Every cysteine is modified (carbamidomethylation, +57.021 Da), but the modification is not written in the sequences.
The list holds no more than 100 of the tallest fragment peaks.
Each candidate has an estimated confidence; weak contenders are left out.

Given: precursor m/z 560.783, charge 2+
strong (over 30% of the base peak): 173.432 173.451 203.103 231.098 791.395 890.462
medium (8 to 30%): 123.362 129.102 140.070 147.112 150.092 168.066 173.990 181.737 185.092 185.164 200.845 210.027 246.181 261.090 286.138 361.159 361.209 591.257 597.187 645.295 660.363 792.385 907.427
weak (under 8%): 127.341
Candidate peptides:
1. TEVMEVADVK (high)
Elemental formula: C47H81N11O18S | Matched intensity: 50% | Protein: X-linked retinitis pigmentosa GTPase regulator (Rpgr, Q9R0X5) | Protein positions: 622-631
Matched peaks: 147.112 y(1), 246.181 y(2), 361.209 y(3), 660.363 y(6), 791.395 y(7), 890.462 y(8), 231.098 b(2), 129.102 y(1)-H2O, 203.103 a(2), 261.090 internal ME, 286.138 internal VAD

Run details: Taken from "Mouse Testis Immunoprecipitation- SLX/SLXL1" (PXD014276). Organism(s): Mus musculus. Conditions of this sample: material: testis lysate; treatment: SLX/SLXL1 antibody immunoprecipitation. The proteins were cleaved with trypsin. Fragmentation type: HCD.